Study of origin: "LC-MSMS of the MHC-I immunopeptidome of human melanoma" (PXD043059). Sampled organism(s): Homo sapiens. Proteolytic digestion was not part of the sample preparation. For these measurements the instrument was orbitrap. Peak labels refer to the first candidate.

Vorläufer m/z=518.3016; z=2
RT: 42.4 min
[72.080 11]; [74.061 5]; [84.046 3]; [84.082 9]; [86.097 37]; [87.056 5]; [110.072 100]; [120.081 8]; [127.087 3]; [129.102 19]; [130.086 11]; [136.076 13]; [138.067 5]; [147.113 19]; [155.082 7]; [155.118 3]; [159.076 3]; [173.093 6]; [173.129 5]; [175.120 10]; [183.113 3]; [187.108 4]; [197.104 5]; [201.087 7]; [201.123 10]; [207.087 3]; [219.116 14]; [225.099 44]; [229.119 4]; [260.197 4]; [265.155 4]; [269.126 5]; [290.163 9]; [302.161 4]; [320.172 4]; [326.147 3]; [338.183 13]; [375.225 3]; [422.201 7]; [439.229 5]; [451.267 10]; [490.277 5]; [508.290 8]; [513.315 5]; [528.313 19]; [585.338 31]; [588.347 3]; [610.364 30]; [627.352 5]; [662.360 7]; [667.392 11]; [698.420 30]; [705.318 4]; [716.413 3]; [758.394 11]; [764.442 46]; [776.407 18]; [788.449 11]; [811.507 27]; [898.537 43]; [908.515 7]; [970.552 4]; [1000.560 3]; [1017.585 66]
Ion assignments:
y1 147.113
y2 260.197
y5 528.313
y6 585.338
y7 698.420
y8 811.507
y9 898.537
b2 225.099
b3 338.183
b4 451.267
b5 508.290
b7 662.360
b8 776.407
y1-18 129.102
y1-17 130.086
b2-18 207.087
b3-18 320.172
b5-18 490.277
b8-18 758.394
a2 197.104
int(GP-28) 127.087
int(GP) 155.082
int(SI-28) 173.129
int(SI-18) 183.113
int(SI) 201.123
int(PGN) 269.126
int(GPGN) 326.147
immonium K-17 84.082
immonium L/I 86.097
immonium N 87.056
immonium H 110.072
Putative IDs:
1. HSILGPGNIK - 0.99
PTMs: none
Calculated mass: 1034.5873 Da
Precursor mass error: +1.3 ppm
Share of listed intensity explained: 61%
Order taken from the database: P6-G7